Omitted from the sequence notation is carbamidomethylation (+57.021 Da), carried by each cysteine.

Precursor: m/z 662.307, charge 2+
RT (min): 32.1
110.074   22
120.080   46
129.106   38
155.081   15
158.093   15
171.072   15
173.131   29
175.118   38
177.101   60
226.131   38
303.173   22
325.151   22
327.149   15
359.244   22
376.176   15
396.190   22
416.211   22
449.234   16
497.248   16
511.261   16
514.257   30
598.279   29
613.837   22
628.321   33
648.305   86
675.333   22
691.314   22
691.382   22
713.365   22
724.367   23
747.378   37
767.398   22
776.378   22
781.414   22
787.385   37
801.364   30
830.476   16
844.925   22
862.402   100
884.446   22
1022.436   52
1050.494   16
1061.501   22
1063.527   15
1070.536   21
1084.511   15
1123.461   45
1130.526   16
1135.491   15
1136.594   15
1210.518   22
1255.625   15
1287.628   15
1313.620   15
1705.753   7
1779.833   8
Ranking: {"LSTCDVCEIAR": "near certain"}
PTMs: only the fixed ones | Molecular formula: C52H90N16O20S2 | Monoisotopic mass: 1322.5959 Da | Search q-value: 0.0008 | Stretches of unproven order: S2-T3, C7-E8, I9-A10
Identified fragments:
* 158.093 = y1-NH3+
* 173.131 = a2+
* 175.118 = y1+
* 359.244 = y3+
* 648.305 = y5+
* 747.378 = y6+
* 862.402 = y7+
* 1022.436 = y8+
* 1210.518 = y10+

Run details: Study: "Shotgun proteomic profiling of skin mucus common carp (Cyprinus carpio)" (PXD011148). Taxonomy: Cyprinus carpio. Sample conditions: material: skin mucus; treatment: non-exposed control; group: non-exposed control. Peptides were generated by digestion with trypsin. Instrument of acquisition: TripleTOF 5600.